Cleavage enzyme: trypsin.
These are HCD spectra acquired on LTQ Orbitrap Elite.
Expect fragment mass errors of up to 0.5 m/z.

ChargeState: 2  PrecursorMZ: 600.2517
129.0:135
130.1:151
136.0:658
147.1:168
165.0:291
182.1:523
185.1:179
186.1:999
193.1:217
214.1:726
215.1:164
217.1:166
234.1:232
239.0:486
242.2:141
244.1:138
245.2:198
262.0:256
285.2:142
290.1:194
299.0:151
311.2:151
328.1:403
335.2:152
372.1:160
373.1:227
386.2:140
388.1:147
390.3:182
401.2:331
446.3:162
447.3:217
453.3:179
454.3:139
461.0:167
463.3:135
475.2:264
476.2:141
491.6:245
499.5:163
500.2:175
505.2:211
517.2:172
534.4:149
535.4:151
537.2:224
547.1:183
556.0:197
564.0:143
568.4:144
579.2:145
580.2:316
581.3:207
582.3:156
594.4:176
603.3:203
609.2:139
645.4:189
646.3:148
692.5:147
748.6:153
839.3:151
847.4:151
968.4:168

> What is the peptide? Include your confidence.
NVNFQDENGY
Posterior probability: 99%

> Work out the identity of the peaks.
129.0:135 ?
130.1:151 ?
136.0:658 Y immonium
147.1:168 ?
165.0:291 ?
182.1:523 y1
185.1:179 ?
186.1:999 a2
193.1:217 ?
214.1:726 b2
215.1:164 ?
217.1:166 ?
234.1:232 ?
239.0:486 y2
242.2:141 ?
244.1:138 ?
245.2:198 ?
262.0:256 ?
285.2:142 ?
290.1:194 ?
299.0:151 ?
311.2:151 b3-17
328.1:403 b3
335.2:152 ?
372.1:160 ?
373.1:227 ?
386.2:140 ?
388.1:147 ?
390.3:182 ?
401.2:331 ?
446.3:162 ?
447.3:217 ?
453.3:179 ?
454.3:139 ?
461.0:167 ?
463.3:135 ?
475.2:264 b4
476.2:141 ?
491.6:245 ?
499.5:163 ?
500.2:175 ?
505.2:211 ?
517.2:172 ?
534.4:149 ?
535.4:151 ?
537.2:224 ?
547.1:183 ?
556.0:197 ?
564.0:143 ?
568.4:144 ?
579.2:145 y5-18
580.2:316 y5-17
581.3:207 ?
582.3:156 ?
594.4:176 ?
603.3:203 b5
609.2:139 ?
645.4:189 ?
646.3:148 ?
692.5:147 ?
748.6:153 ?
839.3:151 ?
847.4:151 b7
968.4:168 y8-18

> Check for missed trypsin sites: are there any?
None were missed.

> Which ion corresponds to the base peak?
Identity of m/z 186.1: a2 - the first 2 residues (NV), charge 1+, minus CO.

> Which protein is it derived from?
Ankyrin (Ccel_1493, B8I220, Ruminiclostridium cellulolyticum), residues 33 to 42.